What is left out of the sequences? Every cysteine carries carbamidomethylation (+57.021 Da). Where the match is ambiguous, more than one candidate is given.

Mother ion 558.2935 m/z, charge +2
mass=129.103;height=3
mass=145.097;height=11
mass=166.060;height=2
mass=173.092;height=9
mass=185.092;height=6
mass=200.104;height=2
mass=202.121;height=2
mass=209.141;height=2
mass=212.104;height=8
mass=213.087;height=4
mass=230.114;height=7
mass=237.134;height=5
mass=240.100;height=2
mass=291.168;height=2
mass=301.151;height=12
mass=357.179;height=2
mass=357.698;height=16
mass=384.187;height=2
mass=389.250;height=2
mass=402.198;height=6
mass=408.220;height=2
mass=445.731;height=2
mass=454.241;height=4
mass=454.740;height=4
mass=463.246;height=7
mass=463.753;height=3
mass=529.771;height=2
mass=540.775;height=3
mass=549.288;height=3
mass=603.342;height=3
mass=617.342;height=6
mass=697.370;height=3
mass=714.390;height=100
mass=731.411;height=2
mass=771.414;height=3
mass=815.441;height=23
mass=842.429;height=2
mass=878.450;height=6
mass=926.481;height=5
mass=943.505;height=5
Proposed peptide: TAQTPGGTGGLR
Confidence: probable, 90%
Mods: none
Formula: C45H78N16O17
Monoisotopic mass: 1114.5731 Da
Mass error: -0.6 ppm
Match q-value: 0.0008
Neutral mass: 1114.572 Da
Stretches of unproven order: T1-A2, G6-R12
Peak annotations:
a2	145.097
b2	173.092
AQ internal	200.104
QT-CO internal	202.121
PGG internal	212.104
QT internal	230.114
b3	301.151
y8++	357.698
b4-H2O	384.187
b4	402.198
y9++	408.220
y10-H2O++	463.246
p-H2O++	549.288
y7	617.342
y8-NH3	697.370
y8	714.390
y9	815.441
y10-NH3	926.481
y10	943.505

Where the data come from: Cleavage enzyme: trypsin. The measurements used LTQ Orbitrap Elite as the mass spectrometer and HCD for fragmentation.